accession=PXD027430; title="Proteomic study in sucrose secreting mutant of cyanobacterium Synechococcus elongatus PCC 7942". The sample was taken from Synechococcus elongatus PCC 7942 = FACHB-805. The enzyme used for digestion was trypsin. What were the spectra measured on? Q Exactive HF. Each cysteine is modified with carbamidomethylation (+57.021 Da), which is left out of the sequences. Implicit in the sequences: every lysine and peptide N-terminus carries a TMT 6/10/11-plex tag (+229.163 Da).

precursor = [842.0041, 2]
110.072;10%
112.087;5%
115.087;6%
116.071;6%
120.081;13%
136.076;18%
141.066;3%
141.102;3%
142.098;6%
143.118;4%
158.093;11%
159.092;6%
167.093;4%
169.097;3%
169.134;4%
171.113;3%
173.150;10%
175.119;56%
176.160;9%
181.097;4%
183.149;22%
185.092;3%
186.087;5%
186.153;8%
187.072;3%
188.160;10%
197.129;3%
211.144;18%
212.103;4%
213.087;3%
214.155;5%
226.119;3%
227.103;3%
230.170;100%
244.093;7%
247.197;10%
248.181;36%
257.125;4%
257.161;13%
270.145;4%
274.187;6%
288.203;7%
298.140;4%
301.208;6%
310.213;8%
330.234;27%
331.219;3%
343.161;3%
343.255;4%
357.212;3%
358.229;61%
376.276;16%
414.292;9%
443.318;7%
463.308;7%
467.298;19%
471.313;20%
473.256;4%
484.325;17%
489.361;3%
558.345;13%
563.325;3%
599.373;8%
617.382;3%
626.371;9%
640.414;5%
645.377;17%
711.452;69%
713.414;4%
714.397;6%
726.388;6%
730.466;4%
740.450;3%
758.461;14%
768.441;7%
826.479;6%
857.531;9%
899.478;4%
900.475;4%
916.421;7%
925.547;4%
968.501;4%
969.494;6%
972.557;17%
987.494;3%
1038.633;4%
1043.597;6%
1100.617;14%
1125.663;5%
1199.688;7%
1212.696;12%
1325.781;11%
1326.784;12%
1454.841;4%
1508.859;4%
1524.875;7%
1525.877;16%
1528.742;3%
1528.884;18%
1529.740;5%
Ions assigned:
* 175.119 = y1 +R
* 274.187 = y2 +V
* 484.325 = y4 +PI
* 640.414 = y6 +GV
* 711.452 = y7 +A
* 826.479 = y8 +D
* 925.547 = y9 +V
* 1038.633 = y10 +L
* 1125.663 = y11 +S
* 1212.696 = y12 +S
* 1325.781 = y13 +L
* 358.229 = b1 +Q
* 471.313 = b2 +L
* 558.345 = b3 +S
* 645.377 = b4 +S
* 758.461 = b5 +L
* 857.531 = b6 +V
* 972.557 = b7 +D
* 1043.597 = b8 +A
* 1100.617 = b9 +G
* 1199.688 = b10 +V
* 158.093 = y1-NH3
* 257.161 = y2-NH3
* 467.298 = y4-NH3
* 740.450 = b5-H2O
* 330.234 = a1
* 443.318 = a2
* 617.382 = a4
* 730.466 = a5
* 169.134 = int VP-CO
* 183.149 = int PI-CO
* 187.072 = int DA
* 197.129 = int VP
* 211.144 = int PI
* 244.093 = int DAG
* 310.213 = int VPI
* 343.161 = int VDAG
* 112.087 = Imm-R-NH3
* 230.170 = cleaved tag
* 1326.784 = y13 13C
Candidate peptides:
1) QLSSLVDAGVPIVR - 99%
Modified residues: only the fixed ones
Calculated mass: 1681.9930 Da
Error: +0.4 ppm
Matched intensity: 62%
Bond coverage: 12 of 13
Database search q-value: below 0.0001
Neutral mass: 1681.994 Da
Order not fixed by the main ion series: P11-I12